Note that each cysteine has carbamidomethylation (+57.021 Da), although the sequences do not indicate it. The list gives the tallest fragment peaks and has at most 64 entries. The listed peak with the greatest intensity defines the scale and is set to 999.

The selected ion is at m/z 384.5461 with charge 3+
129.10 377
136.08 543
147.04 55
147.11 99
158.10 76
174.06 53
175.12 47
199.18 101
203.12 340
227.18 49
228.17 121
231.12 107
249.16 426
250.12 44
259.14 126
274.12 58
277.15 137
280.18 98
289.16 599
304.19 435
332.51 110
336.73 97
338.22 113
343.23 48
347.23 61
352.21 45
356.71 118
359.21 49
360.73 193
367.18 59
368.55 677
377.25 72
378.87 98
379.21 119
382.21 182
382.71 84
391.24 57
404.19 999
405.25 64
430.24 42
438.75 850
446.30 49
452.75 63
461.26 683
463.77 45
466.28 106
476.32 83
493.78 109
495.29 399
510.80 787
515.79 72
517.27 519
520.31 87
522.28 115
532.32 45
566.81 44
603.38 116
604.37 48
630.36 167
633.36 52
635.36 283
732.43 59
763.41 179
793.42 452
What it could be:
1) MVKYLLDNR, probability 0.99
Chemical formula: C51H86N14O14S; Precursor error: -0.3 ppm; Neutral mass: 1150.616 Da
Explained peaks:
136.08 imm. Y
175.12 y1
199.18 int LL-CO
203.12 a2
227.18 int LL
228.17 int VK
231.12 b2
249.16 int YL-CO
259.14 y4 2+
277.15 int YL
289.16 y2
359.21 b3
378.87 p-NH3 3+
379.21 p-NH3 3+ isotope
391.24 int VKY
404.19 y3
405.25 int KYL
452.75 y7-NH3 2+
461.26 y7 2+
510.80 y8 2+
517.27 y4
522.28 b4
630.36 y5
635.36 b5
793.42 y6

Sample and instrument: Sample details: run type: standard. Note that fragmentation was by HCD. Origin: chemical peptide synthesis.